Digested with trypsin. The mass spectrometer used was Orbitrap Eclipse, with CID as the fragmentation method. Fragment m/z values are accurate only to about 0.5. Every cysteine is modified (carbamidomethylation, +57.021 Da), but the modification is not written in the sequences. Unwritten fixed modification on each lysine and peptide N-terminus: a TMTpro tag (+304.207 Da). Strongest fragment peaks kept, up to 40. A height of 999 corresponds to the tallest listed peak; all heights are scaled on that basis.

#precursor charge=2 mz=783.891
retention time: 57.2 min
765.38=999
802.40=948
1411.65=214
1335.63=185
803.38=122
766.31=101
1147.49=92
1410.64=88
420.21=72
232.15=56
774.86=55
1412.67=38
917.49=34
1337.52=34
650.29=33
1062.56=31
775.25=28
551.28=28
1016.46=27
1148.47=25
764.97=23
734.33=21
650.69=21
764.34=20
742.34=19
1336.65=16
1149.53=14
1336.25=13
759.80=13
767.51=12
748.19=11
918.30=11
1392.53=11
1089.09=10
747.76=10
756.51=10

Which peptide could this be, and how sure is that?
DMVDPSLSADGR
Confidence: 0.99

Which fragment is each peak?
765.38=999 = b4
802.40=948 = y8
1411.65=214 = none
1335.63=185 = b10
803.38=122 = y8 isotope
766.31=101 = b4 isotope
1147.49=92 = y11
1410.64=88 = none
420.21=72 = b1
232.15=56 = y2
774.86=55 = parent-18^2+
1412.67=38 = none
917.49=34 = y9
1337.52=34 = none
650.29=33 = b3
1062.56=31 = b7
775.25=28 = none
551.28=28 = b2
1016.46=27 = y10
1148.47=25 = y11 isotope
764.97=23 = none
734.33=21 = none
650.69=21 = none
764.34=20 = none
742.34=19 = none
1336.65=16 = none
1149.53=14 = b8
1336.25=13 = none
759.80=13 = none
767.51=12 = none
748.19=11 = none
918.30=11 = y9 isotope
1392.53=11 = none
1089.09=10 = none
747.76=10 = none
756.51=10 = none

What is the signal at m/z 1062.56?
The peak at m/z 1062.56 comes from b7, that is, the first 7 residues (DMVDPSL), charge 1+.

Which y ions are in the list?
y2, y8, y9, y10 and y11.

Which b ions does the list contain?
b1, b2, b3, b4, b7, b8 and b10.

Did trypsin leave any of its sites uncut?
Count: 0.